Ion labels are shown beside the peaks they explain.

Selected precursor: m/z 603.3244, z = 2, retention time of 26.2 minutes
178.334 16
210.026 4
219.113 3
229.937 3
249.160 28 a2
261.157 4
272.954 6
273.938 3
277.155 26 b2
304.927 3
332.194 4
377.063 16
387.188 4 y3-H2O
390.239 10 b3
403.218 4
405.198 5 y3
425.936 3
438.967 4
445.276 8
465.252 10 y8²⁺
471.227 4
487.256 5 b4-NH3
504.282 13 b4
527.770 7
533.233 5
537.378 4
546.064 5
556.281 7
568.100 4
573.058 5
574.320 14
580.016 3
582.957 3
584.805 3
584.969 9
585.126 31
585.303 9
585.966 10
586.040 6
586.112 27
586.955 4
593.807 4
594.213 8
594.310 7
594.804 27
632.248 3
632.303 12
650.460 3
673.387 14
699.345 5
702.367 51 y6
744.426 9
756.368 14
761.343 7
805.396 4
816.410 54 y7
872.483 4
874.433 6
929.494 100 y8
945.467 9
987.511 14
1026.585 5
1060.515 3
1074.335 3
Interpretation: YIINPTVEEK 90%
Modified residues: none; Elemental formula: C55H88N12O18; Monoisotopic mass: 1204.6340 Da; Error: +0.2 ppm; Matched intensity: 43%; From protein: Polyribonucleotide nucleotidyltransferase (pnp, Q99UJ8); Measured neutral mass: 1204.634 Da; Order not fixed by the main ion series: Y1-I2, P5-V7, E8-K10

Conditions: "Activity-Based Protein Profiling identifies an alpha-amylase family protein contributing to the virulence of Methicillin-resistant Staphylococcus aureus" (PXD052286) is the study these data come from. Sample from Staphylococcus aureus. Sample conditions: strain: USA300 JE2; material: cells; medium: tryptic soy agar with 100 mM MgCl2; time: 24 h growth; extract: streptavidin enrichment of probe-labelled proteins. Protein cleavage by trypsin. How were the spectra acquired? On LTQ Orbitrap, using CID.